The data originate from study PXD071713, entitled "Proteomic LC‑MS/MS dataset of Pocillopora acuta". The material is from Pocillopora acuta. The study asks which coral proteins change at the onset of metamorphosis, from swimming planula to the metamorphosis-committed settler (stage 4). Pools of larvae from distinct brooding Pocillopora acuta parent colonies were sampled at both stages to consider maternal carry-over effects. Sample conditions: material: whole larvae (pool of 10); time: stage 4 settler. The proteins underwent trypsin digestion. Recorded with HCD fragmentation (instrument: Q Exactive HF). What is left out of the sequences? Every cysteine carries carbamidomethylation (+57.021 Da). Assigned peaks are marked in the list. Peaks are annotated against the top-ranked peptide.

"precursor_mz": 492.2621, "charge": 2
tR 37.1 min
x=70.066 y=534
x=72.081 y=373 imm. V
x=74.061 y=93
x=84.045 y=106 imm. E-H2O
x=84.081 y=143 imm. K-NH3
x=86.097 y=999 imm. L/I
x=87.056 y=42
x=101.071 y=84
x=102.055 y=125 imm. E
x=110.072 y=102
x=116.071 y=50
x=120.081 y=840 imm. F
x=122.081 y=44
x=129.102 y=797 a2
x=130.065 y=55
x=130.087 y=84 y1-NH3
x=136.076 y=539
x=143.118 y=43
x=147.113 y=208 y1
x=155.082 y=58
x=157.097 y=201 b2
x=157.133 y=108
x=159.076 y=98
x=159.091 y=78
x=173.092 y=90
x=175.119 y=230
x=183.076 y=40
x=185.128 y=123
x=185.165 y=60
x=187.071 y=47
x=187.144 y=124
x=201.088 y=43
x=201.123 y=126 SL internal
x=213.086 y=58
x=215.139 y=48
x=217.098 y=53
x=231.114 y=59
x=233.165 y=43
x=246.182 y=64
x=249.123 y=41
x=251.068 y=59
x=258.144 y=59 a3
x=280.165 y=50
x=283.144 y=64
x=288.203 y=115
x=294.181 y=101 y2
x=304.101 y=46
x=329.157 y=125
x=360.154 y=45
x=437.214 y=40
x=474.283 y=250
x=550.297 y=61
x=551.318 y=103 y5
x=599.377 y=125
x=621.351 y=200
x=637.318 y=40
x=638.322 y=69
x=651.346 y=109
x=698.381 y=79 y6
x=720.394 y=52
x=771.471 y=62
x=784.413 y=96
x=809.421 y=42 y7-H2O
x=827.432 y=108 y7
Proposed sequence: GVEFGSLFK (very high)
PTMs: none
Calculated mass: 982.5124 Da
Error: -2.8 ppm
Matched intensity: 49%
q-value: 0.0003
Stretches of unproven order: G1-V2, G5-L7